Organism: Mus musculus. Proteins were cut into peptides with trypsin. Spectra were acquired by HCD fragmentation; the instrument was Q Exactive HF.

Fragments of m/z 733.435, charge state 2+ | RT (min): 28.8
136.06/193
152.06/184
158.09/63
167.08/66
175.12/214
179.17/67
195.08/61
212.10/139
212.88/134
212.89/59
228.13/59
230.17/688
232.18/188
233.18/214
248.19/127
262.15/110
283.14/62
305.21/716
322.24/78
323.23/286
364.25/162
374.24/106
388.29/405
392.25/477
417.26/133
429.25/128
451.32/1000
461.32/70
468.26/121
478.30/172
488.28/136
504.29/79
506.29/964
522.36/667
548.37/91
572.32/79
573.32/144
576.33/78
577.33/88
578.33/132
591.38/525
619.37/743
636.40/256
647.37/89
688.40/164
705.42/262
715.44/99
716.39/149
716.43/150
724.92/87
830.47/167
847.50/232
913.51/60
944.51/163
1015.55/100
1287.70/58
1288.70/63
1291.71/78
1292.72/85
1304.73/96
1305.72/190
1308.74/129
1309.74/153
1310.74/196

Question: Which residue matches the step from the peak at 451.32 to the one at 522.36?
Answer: Gap of 71.04 observed, consistent with residue mass 71.04 for alanine (A).

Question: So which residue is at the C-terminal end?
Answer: Residue: lysine (K).

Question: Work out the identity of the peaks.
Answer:
mz,ion
451.32,y1 +K[+304.2071]
522.36,y2 +A
636.40,y3 +N
847.50,y5 +NP
392.25,b1 +[+304.2071]-S
506.29,b2 +N
619.37,b3 +L
830.47,b5 +NP
944.51,b6 +N
1015.55,b7 +A
715.44,y4-H2O
716.43,y4-NH3
488.28,b2-H2O
716.39,b4-NH3
364.25,a1
478.30,a2
591.38,a3
724.92,parent-NH3²⁺
212.10,int. NP
228.13,int. NL
283.14,int. PNA
305.21,cleaved tag

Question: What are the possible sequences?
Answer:
* [+304.2071]-SNLNPNAK[+304.2071], probability 0.99

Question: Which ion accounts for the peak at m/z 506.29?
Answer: The signal at m/z 506.29 corresponds to b2, namely the first 2 residues (SN), charge 1+.

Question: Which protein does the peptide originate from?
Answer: Polyadenylate-binding protein-interacting protein 2 (Paip2, Q9D6V8), residues 109 to 116.